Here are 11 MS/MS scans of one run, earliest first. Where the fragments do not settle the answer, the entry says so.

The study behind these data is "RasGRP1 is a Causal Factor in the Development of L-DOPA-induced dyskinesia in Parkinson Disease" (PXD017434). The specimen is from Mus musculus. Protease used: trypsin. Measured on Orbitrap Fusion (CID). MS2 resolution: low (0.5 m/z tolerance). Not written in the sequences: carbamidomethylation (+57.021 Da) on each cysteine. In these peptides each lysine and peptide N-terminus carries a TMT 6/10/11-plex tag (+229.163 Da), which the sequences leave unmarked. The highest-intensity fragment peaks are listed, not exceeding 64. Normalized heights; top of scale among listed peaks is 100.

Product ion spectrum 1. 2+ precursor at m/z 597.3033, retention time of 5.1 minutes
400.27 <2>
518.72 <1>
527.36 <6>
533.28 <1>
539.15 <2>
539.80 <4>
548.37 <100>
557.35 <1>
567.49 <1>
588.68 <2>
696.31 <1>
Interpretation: GRPSS(+79.97)PQR 75% / GRPS(+79.97)SPQR 10%
The fragments leave the site open.
From protein: Neurabin-1 (Ppp1r9a, H3BJD6)
Residues: 91-98
Peaks accounted for (best match): 548.37 parent-H3PO4 2+ | 696.31 b5-H3PO4

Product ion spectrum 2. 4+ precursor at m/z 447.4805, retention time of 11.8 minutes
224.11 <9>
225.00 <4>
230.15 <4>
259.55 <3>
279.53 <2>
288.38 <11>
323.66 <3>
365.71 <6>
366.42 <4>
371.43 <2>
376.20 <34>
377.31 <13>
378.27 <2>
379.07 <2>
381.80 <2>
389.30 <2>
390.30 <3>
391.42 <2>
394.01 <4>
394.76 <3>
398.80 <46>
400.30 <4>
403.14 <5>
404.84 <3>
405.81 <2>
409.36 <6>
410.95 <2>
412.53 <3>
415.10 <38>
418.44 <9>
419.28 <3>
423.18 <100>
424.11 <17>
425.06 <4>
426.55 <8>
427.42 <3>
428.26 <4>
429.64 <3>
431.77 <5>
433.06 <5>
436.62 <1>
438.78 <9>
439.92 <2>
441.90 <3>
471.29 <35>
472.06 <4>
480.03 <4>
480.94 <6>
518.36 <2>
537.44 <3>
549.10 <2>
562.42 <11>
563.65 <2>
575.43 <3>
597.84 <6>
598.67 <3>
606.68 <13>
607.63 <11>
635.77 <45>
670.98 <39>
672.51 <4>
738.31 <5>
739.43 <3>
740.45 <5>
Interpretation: SHHANS(+79.97)PTAGAAK 85% / SHHANSPT(+79.97)AGAAK 10%
The fragments leave the site open.
Error: +0.0 ppm
From protein: Microtubule-associated protein RP/EB family member 2 (Mapre2, Q8R001)
Residues: 194-206
Peaks accounted for (best match): 423.18 parent-H3PO4 4+ | 635.77 b10 2+ | 670.98 b11 2+ | 415.10 b11-H3PO4 3+ | 471.29 b12 3+ | 376.20 y1 | 606.68 b9 2+ | 377.31 y1 isotope | 288.38 y4 2+ | 562.42 b8-H2O 2+ | 438.78 b12-H3PO4 3+ | 224.11 y2 2+ | 575.43 y4

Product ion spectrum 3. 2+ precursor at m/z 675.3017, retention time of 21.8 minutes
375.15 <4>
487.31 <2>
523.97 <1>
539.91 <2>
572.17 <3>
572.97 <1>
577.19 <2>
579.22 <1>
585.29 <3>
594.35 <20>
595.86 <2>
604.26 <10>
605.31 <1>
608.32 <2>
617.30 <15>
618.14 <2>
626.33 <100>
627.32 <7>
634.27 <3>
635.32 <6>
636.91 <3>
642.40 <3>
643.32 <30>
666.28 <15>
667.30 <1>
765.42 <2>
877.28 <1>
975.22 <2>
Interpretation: S(+79.97)TSM(+15.99)QDTVR 35% / STS(+79.97)M(+15.99)QDTVR 35% / ST(+79.97)SM(+15.99)QDTVR 15%
The fragments leave the site open.
From protein: SH3 and multiple ankyrin repeat domains protein 3 (Shank3, Q4ACU6)
Residues: 799-807
Peaks accounted for (best match): 626.33 parent-H3PO4 2+ | 666.28 parent-H2O 2+ | 375.15 y3 | 585.29 b3 | 634.27 b4-H3PO4 | 487.31 b3-H3PO4 | 765.42 y6 | 877.28 b6-H3PO4

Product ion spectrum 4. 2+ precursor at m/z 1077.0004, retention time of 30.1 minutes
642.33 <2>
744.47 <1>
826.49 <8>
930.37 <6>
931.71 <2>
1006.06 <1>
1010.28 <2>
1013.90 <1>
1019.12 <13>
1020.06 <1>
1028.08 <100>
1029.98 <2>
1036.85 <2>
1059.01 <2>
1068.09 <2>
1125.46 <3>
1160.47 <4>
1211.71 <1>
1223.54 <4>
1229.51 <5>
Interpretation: TGNNQADTES(+79.97)PSHEK 90%
Error: +1.1 ppm
From protein: Voltage-dependent L-type calcium channel subunit alpha-1C (Cacna1c, Q01815)
Residues: 1733-1747
Peaks accounted for: 1028.08 parent-H3PO4 2+ | 826.49 y5 | 930.37 b7 | 1229.51 b10-H3PO4 | 1223.54 y8 | 1160.47 b9 | 1125.46 y8-H3PO4 | 642.33 y3

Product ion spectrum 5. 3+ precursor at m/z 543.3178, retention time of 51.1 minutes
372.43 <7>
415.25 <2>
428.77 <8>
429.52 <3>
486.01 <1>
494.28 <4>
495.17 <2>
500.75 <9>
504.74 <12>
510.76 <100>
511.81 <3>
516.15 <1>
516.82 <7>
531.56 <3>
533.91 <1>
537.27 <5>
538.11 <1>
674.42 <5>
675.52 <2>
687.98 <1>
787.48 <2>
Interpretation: KS(+79.97)SLPNSK 65% / KSS(+79.97)LPNSK 20%
The fragments leave the site open.
Peaks accounted for (best match): 510.76 parent-H3PO4 3+ | 428.77 b4-H3PO4 2+ or y6-H2O 2+ | 372.43 b3-H3PO4 2+ | 674.42 y4 | 787.48 y5 | 675.52 y4 isotope

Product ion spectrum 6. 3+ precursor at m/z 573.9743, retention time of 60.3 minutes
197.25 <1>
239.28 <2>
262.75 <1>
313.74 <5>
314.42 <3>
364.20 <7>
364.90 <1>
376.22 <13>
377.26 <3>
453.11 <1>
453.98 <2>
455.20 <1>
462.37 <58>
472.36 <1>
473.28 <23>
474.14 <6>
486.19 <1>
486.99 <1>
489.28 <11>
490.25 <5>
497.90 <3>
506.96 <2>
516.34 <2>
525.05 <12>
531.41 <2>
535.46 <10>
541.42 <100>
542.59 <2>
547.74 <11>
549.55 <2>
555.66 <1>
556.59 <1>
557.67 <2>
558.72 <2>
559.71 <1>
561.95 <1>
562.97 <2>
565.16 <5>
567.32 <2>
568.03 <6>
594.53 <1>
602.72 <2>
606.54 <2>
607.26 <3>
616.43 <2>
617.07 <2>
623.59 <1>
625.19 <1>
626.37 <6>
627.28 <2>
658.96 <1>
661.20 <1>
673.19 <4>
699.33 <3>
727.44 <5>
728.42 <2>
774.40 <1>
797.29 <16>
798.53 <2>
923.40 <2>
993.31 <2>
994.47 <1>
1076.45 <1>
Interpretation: SSS(+79.97)PEPVTHLK 85% / SS(+79.97)SPEPVTHLK 10% / S(+79.97)SSPEPVTHLK 5%
The fragments leave the site open.
Error: +0.0 ppm
From protein: Rho GTPase-activating protein 1 (Arhgap1, Q5FWK3)
Residues: 49-59
Peaks accounted for (best match): 541.42 parent-H3PO4 3+ | 462.37 y6 2+ | 473.28 b3-H3PO4 | 797.29 b5 | 376.22 y1 | 547.74 b8 2+ | 489.28 y2 | 364.20 y4 2+ | 474.14 b3-H3PO4 isotope | 626.37 y3 | 313.74 y3 2+ | 490.25 y2 isotope | 727.44 y4 | 607.26 b9-H2O 2+ | 699.33 b5-H3PO4 | 377.26 y1 isotope | 993.31 b7 | 728.42 y4 isotope | 567.32 b9-H3PO4 2+ | 627.28 y3 isotope | 994.47 b7 isotope

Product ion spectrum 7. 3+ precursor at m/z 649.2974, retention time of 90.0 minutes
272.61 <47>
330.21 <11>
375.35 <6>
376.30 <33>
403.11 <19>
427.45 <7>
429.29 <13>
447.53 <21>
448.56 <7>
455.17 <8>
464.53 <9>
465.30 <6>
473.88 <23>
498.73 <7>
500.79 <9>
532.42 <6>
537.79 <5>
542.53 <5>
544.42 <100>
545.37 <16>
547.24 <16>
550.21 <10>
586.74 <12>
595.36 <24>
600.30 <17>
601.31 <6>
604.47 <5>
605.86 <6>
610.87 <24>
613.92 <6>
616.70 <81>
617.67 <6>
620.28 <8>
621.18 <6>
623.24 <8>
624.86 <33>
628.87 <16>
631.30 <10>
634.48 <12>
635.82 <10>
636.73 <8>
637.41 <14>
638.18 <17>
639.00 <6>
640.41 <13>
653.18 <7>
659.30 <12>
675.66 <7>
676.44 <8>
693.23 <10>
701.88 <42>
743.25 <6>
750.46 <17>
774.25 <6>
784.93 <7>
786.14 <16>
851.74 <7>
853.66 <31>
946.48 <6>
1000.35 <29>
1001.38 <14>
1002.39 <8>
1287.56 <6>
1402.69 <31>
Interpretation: AQS(+79.97)PCFGDDDPAK 99%
Error: +0.5 ppm
From protein: Secernin-1 (Scrn1, Q9CZC8)
Residues: 320-332
Peaks accounted for: 544.42 y3 | 616.70 parent-H3PO4 3+ | 272.61 y3 2+ | 701.88 b10 2+ | 376.30 y1 | 1402.69 b10 | 853.66 b5 | 1000.35 b6 | 595.36 b4-H3PO4 or b9-H3PO4 2+ | 473.88 y7 2+ | 447.53 y2 | 750.46 b11 2+ or y11-H2O 2+ | 786.14 b12 2+ | 547.24 y8 2+ | 545.37 y3 isotope | 1001.38 b6 isotope | 429.29 b2 | 659.30 y4 | 586.74 b8 2+ | 330.21 y4 2+ | 693.23 b4 | 500.79 b6 2+ | 448.56 y2 isotope | 1287.56 b9 | 946.48 y7 | 537.79 b8-H3PO4 2+

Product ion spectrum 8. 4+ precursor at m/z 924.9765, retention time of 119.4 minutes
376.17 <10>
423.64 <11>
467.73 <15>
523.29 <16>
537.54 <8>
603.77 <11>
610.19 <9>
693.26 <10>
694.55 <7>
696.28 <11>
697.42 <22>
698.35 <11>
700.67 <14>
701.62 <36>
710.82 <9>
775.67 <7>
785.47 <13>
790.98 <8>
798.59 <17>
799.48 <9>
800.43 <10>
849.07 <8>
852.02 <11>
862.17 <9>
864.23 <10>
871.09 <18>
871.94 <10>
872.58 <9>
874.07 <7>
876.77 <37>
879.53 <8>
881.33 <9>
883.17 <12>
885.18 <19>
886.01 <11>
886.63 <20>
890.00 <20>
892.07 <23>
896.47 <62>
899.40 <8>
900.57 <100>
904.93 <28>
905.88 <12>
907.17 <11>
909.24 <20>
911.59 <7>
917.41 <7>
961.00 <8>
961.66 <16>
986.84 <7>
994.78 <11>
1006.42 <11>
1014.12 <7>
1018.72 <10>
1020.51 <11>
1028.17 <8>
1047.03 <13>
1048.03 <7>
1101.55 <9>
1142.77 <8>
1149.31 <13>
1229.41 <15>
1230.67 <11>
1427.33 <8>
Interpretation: EKEPTKPLES(+79.97)PTS(+79.97)PVSNETTSSFK 65% / EKEPTKPLES(+79.97)PTSPVS(+79.97)NETTSSFK 10% / EKEPTKPLES(+79.97)PT(+79.97)SPVSNETTSSFK 10%
The fragments leave the site open.
From protein: A-kinase anchor protein 12 (Akap12, Q9WTQ5)
Residues: 261-284
Peaks accounted for (best match): 900.57 parent-H3PO4 4+ | 904.93 b10-H3PO4 2+ | 697.42 y4 | 798.59 y5 or y13-H3PO4 2+ | 523.29 y2 | 1229.41 y9 or b16-H3PO4 2+ | 1149.31 y18 2+ | 698.35 y4 isotope | 376.17 y1 | 610.19 y3 | 899.40 y6 | 790.98 b15-H3PO4 3+ | 1142.77 y8

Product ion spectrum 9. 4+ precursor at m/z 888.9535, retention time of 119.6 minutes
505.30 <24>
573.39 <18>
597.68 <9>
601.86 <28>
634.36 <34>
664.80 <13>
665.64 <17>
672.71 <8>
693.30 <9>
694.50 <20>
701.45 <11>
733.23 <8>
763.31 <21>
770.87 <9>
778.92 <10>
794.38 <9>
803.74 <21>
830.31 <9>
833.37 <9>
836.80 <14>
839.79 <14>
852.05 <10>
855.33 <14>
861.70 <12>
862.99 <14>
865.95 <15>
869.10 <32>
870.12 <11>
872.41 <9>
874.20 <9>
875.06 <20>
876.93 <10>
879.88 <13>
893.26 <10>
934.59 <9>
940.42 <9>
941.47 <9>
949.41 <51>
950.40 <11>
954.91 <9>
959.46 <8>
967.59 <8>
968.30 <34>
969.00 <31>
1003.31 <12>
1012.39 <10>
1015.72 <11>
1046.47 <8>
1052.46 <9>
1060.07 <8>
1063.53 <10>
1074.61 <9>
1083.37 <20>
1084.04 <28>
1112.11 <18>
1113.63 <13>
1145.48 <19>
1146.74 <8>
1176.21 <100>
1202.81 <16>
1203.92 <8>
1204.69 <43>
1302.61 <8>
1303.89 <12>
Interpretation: LTVENS(+79.97)PKQETGITEGQGPVGEEEEK 75% / LTVENSPKQET(+79.97)GITEGQGPVGEEEEK 15%
The fragments leave the site open.
From protein: Density-regulated protein (Denr, Q9CQJ6)
Residues: 68-93
Peaks accounted for (best match): 1176.21 b17 2+ | 949.41 y6 | 1204.69 b18 2+ | 968.30 b13 2+ | 634.36 y3 | 1084.04 b15 2+ | 505.30 y2 | 763.31 y4 | 694.50 y11 2+ | 1145.48 y8 | 1112.11 b16 2+ | 573.39 y8 2+ | 865.95 y14 2+ | 862.99 b12-H3PO4 2+ | 950.40 y6 isotope | 1302.61 b20 2+

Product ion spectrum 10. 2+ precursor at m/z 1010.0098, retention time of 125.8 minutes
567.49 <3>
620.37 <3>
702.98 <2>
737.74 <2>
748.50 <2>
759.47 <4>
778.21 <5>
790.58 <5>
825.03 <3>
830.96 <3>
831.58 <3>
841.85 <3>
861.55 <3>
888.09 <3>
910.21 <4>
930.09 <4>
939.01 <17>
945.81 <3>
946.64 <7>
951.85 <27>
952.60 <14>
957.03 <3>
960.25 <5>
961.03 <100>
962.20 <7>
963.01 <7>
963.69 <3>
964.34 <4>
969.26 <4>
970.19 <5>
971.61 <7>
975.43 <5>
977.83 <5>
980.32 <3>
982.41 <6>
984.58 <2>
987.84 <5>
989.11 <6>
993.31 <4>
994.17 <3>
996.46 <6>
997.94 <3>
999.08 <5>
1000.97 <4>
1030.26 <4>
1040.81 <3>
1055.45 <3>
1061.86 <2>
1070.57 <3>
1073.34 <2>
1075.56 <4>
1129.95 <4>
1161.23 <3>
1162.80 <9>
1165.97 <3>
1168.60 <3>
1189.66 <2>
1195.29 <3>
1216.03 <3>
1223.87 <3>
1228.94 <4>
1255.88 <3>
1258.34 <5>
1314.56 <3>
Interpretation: METS(+79.97)VSEIQVETK 55% / MET(+79.97)SVSEIQVETK 35%
The fragments leave the site open.
From protein: A-kinase anchor protein 5 (Akap5, D3YVF0)
Residues: 1-13
Peaks accounted for (best match): 961.03 parent-H3PO4 2+ | 1162.80 y8 | 946.64 y6 | 975.43 b7-H3PO4 | 759.47 b5-H3PO4 | 1055.45 b7-H2O | 1168.60 b8-H2O | 1314.56 b9

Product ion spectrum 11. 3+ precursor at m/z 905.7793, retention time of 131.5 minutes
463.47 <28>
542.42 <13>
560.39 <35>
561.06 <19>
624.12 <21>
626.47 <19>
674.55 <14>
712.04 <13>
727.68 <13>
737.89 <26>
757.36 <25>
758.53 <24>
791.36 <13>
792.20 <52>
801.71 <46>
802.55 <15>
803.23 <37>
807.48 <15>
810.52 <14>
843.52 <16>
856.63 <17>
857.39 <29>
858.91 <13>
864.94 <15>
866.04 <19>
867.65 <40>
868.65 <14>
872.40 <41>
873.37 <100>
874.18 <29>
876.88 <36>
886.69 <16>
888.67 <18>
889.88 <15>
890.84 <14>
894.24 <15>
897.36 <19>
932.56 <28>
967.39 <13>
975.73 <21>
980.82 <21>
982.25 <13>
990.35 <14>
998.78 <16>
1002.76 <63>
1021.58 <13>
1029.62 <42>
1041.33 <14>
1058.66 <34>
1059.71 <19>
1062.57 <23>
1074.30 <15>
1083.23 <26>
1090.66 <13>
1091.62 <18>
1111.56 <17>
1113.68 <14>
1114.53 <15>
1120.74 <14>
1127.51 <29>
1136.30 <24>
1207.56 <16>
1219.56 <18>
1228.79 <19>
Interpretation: SSSS(+79.97)PQHLNVQQLQDMYSK 65% / SSS(+79.97)SPQHLNVQQLQDMYSK 15% / SS(+79.97)SSPQHLNVQQLQDMYSK 15%
The fragments leave the site open.
From protein: Potassium voltage-gated channel subfamily B member 1 (Kcnb1, Q03717)
Residues: 517-535
Peaks accounted for (best match): 873.37 parent-H3PO4 3+ | 792.20 y11 2+ | 801.71 b12 2+ | 1029.62 y15 2+ | 872.40 y5 | 560.39 b4-H3PO4 | 463.47 y2 | 737.89 b11 2+ | 757.36 y4 | 626.47 y3 | 1113.68 y7